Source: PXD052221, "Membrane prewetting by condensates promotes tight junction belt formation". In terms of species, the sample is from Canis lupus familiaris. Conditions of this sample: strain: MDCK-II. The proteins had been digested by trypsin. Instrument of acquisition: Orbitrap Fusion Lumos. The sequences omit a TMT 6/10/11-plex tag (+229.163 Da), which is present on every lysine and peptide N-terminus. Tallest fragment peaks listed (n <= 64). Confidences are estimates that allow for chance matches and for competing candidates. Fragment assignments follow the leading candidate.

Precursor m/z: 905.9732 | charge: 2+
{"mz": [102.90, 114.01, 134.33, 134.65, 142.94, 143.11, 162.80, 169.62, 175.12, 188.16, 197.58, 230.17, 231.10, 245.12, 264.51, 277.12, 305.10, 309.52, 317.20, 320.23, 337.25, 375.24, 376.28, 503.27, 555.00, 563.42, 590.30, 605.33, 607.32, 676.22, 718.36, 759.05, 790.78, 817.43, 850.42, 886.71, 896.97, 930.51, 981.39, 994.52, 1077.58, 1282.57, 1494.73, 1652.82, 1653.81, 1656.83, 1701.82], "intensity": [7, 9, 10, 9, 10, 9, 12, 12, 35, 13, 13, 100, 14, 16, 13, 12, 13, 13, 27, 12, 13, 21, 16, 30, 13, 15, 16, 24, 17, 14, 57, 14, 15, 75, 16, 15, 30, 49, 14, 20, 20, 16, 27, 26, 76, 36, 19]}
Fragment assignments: 175.12 [y(1) +R]; 375.24 [y(3) +IS]; 605.33 [y(5) +TE]; 994.52 [y(8) +LFE]; 1494.73 [y(13)]; 317.20 [b(1) +S]; 503.27 [b(3) +GE]; 590.30 [b(4) +S]; 718.36 [b(5) +Q]; 817.43 [b(6) +V]; 930.51 [b(7) +L]; 1077.58 [b(8) +F]; 245.12 [y(2)-NH3]; 896.97 [prec-H2O++]; 231.10 [int. ET]; 277.12 [int. FE]; 230.17 [intact tag]
First choice: SGESQVLFETEISR (firm, 99%)
Mods: only the fixed ones
Calculated monoisotopic mass: 1809.9311 Da
Precursor error: +0.4 ppm
Intensity explained: 54%
Bonds covered: 10 of 13
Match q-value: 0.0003
Source protein: Heat shock 70 kDa protein 13 (HSPA13, J9NU25)
Residues: 354-367
Precursor neutral mass: 1809.932 Da
Residues whose order the peaks leave open: G2-E3, T10-E11, I12-S13